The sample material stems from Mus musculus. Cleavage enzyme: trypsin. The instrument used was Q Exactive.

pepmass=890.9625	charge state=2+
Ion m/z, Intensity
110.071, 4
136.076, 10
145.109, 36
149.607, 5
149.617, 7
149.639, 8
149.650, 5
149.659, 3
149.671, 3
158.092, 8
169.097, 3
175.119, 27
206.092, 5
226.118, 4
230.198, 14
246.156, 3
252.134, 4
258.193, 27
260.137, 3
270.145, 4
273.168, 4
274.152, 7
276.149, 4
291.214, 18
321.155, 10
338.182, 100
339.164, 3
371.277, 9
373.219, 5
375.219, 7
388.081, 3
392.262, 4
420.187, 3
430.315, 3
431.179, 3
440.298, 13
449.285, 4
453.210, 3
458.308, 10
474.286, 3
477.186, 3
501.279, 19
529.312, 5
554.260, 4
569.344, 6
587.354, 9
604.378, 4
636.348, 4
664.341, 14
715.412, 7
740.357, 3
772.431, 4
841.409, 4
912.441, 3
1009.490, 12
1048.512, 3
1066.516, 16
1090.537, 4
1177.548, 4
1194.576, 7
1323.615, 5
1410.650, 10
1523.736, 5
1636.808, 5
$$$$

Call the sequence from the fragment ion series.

Since the precursor at m/z 890.9625 has charge 2+, its neutral mass is 1779.910 Da.

y ladder (C-terminus first), start = water + proton (19.018):
y1 175.119: +156.101 = R
y2 338.182: +163.063 = Y
y3 453.210: +115.028 = D
y4 554.260: +101.050 = T
y? 740.357: +186.097 = perhaps W, or S + V (order unknown)
y? 841.409: +101.052 = T
y? 912.441: +71.032 = A
y? 1009.490: +97.049 = P
y? 1066.516: +57.026 = G
y? 1194.576: +128.060 = Q
y? 1323.615: +129.039 = E
y? 1410.650: +87.035 = S
y? 1523.736: +113.086 = L/I
Subtract the last y ion from the whole peptide (MH+): 257.18 = L/I with the terminal +144.10

Beginning at a proton (1.007), read the b ions from the N-terminus:
b1 258.193: +257.186 = L/I with the terminal +144.10
b2 371.277: +113.084 = L/I
b3 458.308: +87.031 = S
b4 587.354: +129.046 = E
b5 715.412: +128.058 = Q
b6 772.431: +57.019 = G

Reading, N- to C-terminus: [iTRAQ4plex]-LLSEQGPAT[186.097]TDYR (unresolved stretches are given as masses). Mass does not tell L from I, so L stands for either.

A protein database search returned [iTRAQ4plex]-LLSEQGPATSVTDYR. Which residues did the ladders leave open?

Gap 186.097 -> SV (186.100)
Its calculated mass is 1779.912 Da, and the precursor gives 1779.910.

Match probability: 99%
Ion assignments: y2 = 338.18 | intact tag = 145.11 | b1 = 258.19 | y1 = 175.12 | y10 = 1066.52 | a1 = 230.20 | b3-H2O = 440.30 | y9 = 1009.49 | y2-NH3 = 321.16 | y13 = 1410.65 | immonium Y = 136.08 | b3 = 458.31 | b4 = 587.35 | b2 = 371.28 | y1-NH3 = 158.09 | y11 = 1194.58 | b5 = 715.41 | b4-H2O = 569.34 | y12 = 1323.62 | y14 = 1523.74 | y7 = 841.41 | int(PAT-H2O) = 252.13 | y4 = 554.26 | b6 = 772.43 | y11-NH3 = 1177.55 | int(GPA) = 226.12 | int(PAT) = 270.15 | int(PA) = 169.10 | a3 = 430.32 | y6 = 740.36 | y3 = 453.21 | y10-H2O = 1048.51 | y8 = 912.44